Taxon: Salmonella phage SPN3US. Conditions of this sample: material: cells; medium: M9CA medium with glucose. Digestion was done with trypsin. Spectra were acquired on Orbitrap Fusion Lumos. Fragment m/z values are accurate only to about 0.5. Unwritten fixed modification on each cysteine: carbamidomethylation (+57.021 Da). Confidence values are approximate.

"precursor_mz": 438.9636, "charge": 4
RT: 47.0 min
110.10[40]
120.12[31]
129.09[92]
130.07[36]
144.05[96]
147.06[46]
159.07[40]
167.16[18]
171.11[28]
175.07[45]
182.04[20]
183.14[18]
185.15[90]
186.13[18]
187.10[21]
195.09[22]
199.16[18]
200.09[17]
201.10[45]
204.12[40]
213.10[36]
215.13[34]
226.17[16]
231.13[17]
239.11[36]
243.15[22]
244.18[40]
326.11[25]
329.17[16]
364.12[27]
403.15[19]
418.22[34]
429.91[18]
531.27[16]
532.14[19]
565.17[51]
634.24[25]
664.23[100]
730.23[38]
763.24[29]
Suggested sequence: THSTVGHDLNLDVCGK - high
Modifications: only the fixed ones
Chemical formula: C72H117N23O26S
Share of listed intensity explained: 38%
Cleavages seen: 9 of 15
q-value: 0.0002
Precursor neutral mass: 1751.825 Da
Residues whose order the peaks leave open: T1-H2, V5-D8, L11-V13
Peak labels: H immonium = 110.10, b2++ = 120.12, y1-H2O = 129.09, y1 = 147.06, y2-NH3 = 187.10, y2 = 204.12, b2 = 239.11, b3 = 326.11, y3 = 364.12, y7++ = 403.15, b8++ = 418.22, b10++ = 532.14, y12++ = 664.23